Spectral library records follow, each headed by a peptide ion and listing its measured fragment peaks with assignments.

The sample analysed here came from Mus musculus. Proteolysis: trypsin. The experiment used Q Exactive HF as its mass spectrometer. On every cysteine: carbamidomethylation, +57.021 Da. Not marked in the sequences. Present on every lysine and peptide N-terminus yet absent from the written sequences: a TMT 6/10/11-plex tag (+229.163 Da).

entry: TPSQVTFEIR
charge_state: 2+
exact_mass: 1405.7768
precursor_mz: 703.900
m_z: [101.072,102.056,110.072,112.087,115.087,116.071,120.081,136.076,155.082,158.093,169.097,173.150,175.119,175.157,176.160,183.113,185.093,185.104,186.153,188.160,212.103,213.087,230.170,240.098,248.181,259.197,271.177,273.213,287.192,288.203,295.140,303.223,313.151,331.218,367.229,376.276,397.184,412.220,414.247,443.242,447.314,458.283,460.225,473.330,495.288,515.305,517.246,560.398,564.314,588.318,616.314,626.371,643.364,665.363,716.368,735.390,742.431,763.383,843.477,979.517,1076.575,1248.659,1249.661,1252.677]
intensity: [14,9,25,6,6,5,29,14,6,10,7,7,40,5,10,5,6,5,6,9,6,4,100,11,5,6,6,5,10,27,7,22,13,21,6,32,6,6,5,5,6,4,6,7,6,5,9,5,5,12,21,4,16,5,7,5,6,16,6,5,23,5,8,6]
assignment: ["imm. Q","imm. E",null,"imm. R-NH3",null,null,"imm. F",null,null,"y1-NH3",null,null,"y1",null,null,null,null,null,null,null,null,null,"whole tag",null,null,null,"y2-NH3",null,null,"y2","internal-PSQ-H2O","a1","internal-PSQ","b1",null,null,null,"internal-PSQV",null,null,null,null,null,null,null,"b3",null,null,"y4",null,null,null,"b4","y5",null,null,"b5",null,"b6","y8","y9",null,null,null]
Estimated probability: 0.99

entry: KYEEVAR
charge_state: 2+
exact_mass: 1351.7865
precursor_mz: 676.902
m_z: [110.072,112.087,115.087,116.071,155.126,156.123,158.093,159.133,173.150,175.119,175.156,188.160,229.130,230.170,246.156,247.197,255.145,270.157,287.192,345.224,372.281,376.276,383.204,400.277,426.274,440.227,440.271,442.241,471.314,474.268,490.795,504.792,528.334,540.330,554.328,559.434,587.428,589.842,598.852,632.382,646.885,668.388,722.409,766.376,851.452,851.534,854.461,879.539,950.522,953.531,980.589,1008.579,1022.555,1039.573,1107.646,1123.636,1135.637,1138.652,1177.652,1178.651,1180.654,1194.671,1195.672,1198.679]
intensity: [12,12,7,8,10,8,16,7,11,88,8,8,14,100,9,12,16,7,14,27,17,16,12,17,9,10,20,13,14,27,26,51,18,13,12,6,19,10,11,11,8,16,7,16,9,5,8,16,11,8,11,34,8,7,8,12,8,8,14,23,22,34,66,62]
assignment: [null,"imm. R-NH3",null,null,null,null,"y1-NH3",null,null,"y1",null,null,"y2-NH3","whole tag","y2",null,null,null,null,"y3",null,null,null,null,null,null,null,null,null,"y4",null,"b4^2",null,null,"b5^2","a1","b1","b6^2",null,null,null,"precursor-NH3^2",null,"y6",null,"a3",null,"b3",null,null,"a4","b4",null,null,"b5",null,null,null,null,null,null,null,null,null]
Estimated probability: 0.98

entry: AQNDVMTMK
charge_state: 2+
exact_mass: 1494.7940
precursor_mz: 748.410
m_z: [101.071,102.055,104.053,110.072,120.081,136.076,158.092,159.092,170.045,173.150,175.119,175.156,176.160,186.153,187.072,188.160,229.167,230.170,248.181,273.213,298.103,301.208,318.234,329.145,341.109,358.137,376.276,401.271,412.183,429.266,440.179,446.294,507.317,515.314,543.309,561.321,586.352,608.365,641.311,657.334,658.337,729.410,739.405,739.891,757.406,838.474,860.450,888.447,945.472,953.499,961.502,971.481,989.494,1067.540,1120.534,1138.544,1178.577,1195.599,1266.640,1321.661,1324.660,1337.677,1338.678,1341.687]
intensity: [4,2,2,9,2,2,2,2,4,6,6,4,5,6,2,9,3,100,3,20,3,27,2,3,3,4,31,7,3,14,3,2,15,4,8,2,5,19,4,4,72,4,18,3,23,11,4,15,3,3,3,6,8,4,3,2,2,3,3,3,2,5,8,7]
assignment: ["imm. Q",null,"imm. M",null,null,null,null,null,null,null,null,null,null,null,null,null,null,"whole tag",null,"a1",null,"b1",null,"internal-NDV",null,"internal-QND","y1","a2",null,"b2",null,null,"y2","a3","b3",null,null,"y3","b4-NH3",null,"b4","a5","y4","precursor-NH3^2","b5","y5","a6","b6",null,"y6","a7","b7-H2O","b7","y7","b8",null,"y8-NH3","y8",null,null,null,null,null,null]
Estimated probability: 0.99

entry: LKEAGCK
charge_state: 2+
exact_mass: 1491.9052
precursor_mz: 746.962
m_z: [155.126,156.123,158.130,158.136,159.133,171.077,173.150,175.156,176.160,186.153,188.160,229.167,230.170,273.213,301.244,313.244,315.260,343.254,376.276,433.298,459.313,536.307,568.333,575.837,593.329,601.387,658.410,664.366,668.397,669.903,672.519,683.430,700.513,701.448,732.404,775.397,793.408,801.563,829.556,872.600,900.593,957.618,978.533,993.540,995.551,996.548,1026.632,1089.650,1106.626,1117.651,1135.657,1150.666,1176.667,1178.661,1182.680,1184.677,1263.751,1317.768,1318.771,1320.777,1334.788,1335.789,1337.797,1338.798]
intensity: [4,3,2,2,3,3,5,2,4,3,5,2,73,2,4,2,7,7,14,2,3,3,2,5,8,2,3,11,3,3,4,100,9,2,3,2,8,6,12,3,5,3,2,3,2,3,2,2,2,2,8,6,2,3,3,3,8,3,4,4,21,35,29,32]
assignment: [null,null,null,null,null,null,null,null,null,null,null,null,"whole tag",null,null,null,"a1","b1","y1",null,null,"y2",null,"y6^2","y3",null,null,"y4",null,null,"a2",null,"b2",null,null,"y5-H2O","y5","a3","b3","a4","b4","b5",null,null,null,null,null,"a6",null,"b6",null,"y6",null,null,null,null,null,null,null,null,null,null,null,null]
Estimated probability: 0.99